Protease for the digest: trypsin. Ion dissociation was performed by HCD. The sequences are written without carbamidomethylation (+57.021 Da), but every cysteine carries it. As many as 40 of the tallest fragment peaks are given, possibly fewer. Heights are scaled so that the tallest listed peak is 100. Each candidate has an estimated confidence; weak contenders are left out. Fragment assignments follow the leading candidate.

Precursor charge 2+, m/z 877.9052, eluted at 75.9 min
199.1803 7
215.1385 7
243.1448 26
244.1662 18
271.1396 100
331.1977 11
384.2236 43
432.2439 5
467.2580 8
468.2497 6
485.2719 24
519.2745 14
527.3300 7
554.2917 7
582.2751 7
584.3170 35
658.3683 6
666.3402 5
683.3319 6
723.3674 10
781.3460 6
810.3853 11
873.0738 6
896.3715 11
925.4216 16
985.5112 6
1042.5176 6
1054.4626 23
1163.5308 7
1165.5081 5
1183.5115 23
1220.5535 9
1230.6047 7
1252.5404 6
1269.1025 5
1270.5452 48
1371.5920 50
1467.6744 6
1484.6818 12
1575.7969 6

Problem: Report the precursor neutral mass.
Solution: A neutral mass of 1753.796 Da follows from (m/z − 1.00728) × 2.

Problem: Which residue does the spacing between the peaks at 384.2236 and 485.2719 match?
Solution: The observed gap, 101.0483, agrees with the residue mass of threonine (T), 101.0477.

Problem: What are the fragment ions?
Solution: 215.1385: int. LT | 243.1448: a3 | 244.1662: y2 | 271.1396: b3 | 331.1977: y3 | 384.2236: b4 | 432.2439: y4 | 467.2580: b5-H2O | 485.2719: b5 | 519.2745: y5 | 554.2917: b6-H2O | 666.3402: y6 | 683.3319: b7-H2O | 723.3674: y7 | 925.4216: y9 | 1054.4626: y10 | 1165.5081: y11-H2O | 1183.5115: y11 | 1252.5404: y12-H2O | 1270.5452: y12 | 1371.5920: y13 | 1484.6818: y14

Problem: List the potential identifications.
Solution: (+43.01)-GGLLTSEEDSGFSTSPK - 99%

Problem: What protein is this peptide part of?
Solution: Zinc finger protein 148 (ZNF148, Q9UQR1), residues 292 to 308.

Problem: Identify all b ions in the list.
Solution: b3, b4 and b5.

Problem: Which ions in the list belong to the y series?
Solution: y2, y3, y4, y5, y6, y7, y9, y10, y11, y12, y13 and y14.